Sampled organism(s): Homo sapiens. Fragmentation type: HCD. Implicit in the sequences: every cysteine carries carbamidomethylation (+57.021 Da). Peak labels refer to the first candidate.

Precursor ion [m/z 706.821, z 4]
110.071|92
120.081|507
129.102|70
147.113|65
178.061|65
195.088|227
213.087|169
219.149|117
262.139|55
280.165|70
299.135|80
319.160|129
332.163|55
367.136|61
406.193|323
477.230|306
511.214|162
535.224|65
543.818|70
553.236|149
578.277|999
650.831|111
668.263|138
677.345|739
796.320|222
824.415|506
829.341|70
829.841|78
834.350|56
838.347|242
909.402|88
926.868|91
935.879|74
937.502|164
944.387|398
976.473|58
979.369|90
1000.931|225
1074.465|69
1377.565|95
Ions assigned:
147.113	y1 +K
262.139	y2 +D
319.160	y3 +G
406.193	y4 +S
477.230	y5 +A
578.277	y6 +T
677.345	y7 +V
824.415	y8 +F
937.502	y9 +L
1377.565	b11
838.347	b14²⁺ +PSN
944.387	b16²⁺ +PD
1000.931	b17²⁺ +L
1074.465	b18²⁺ +F
129.102	y1-H2O
195.088	y4-NH3²⁺
829.341	b14-H2O²⁺
829.841	b14-NH3²⁺
935.879	b16-NH3²⁺
213.087	int(PD)
299.135	int(PSN)
511.214	int(PSNPD)
110.071	imm(H)
120.081	imm(F)
Call: [+42.0106]-HGDSVDQLCWHPSNPDLFVTASGDK
Confidence: very likely, 90%
Other candidates: none found
Chemical formula: C122H178N34O42S; Intensity explained: 80%; Backbone bonds with an ion: 11 of 24; Protein: THO complex subunit 3 (THOC3, Q96J01); Protein's organism: Homo sapiens; Residues the ladder does not order: H1-H11, P12-N14, P15-D16